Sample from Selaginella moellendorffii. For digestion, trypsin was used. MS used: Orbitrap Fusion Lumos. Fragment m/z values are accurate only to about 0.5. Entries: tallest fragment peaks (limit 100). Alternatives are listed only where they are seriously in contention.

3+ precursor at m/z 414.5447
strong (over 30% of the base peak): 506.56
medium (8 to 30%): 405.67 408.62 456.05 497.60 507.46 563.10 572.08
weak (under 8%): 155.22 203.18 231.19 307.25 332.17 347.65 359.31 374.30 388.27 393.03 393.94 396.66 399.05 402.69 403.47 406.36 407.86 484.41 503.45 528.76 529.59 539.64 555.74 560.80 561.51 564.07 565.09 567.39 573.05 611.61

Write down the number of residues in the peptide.
It contains 11 residues.

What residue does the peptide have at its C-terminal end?
Lysine, K.

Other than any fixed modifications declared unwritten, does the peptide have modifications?
None.

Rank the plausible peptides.
VMTPAEESIHK
Probability correct: 99%

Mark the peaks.
203.18 a2; 231.19 b2; 332.17 b3; 408.62 p-H2O^3; 456.05 y8^2; 497.60 y9-H2O^2 or y9-NH3^2; 506.56 y9^2; 563.10 y10-H2O^2 or y10-NH3^2; 572.08 y10^2

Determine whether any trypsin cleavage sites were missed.
No missed sites.

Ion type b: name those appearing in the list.
b2 and b3.

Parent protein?
ATP citrate synthase (SELMODRAFT_164817, D8QRI7), residues 242 to 252; number of other genes with the same peptide: 1.

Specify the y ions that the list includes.
y8, y9 and y10.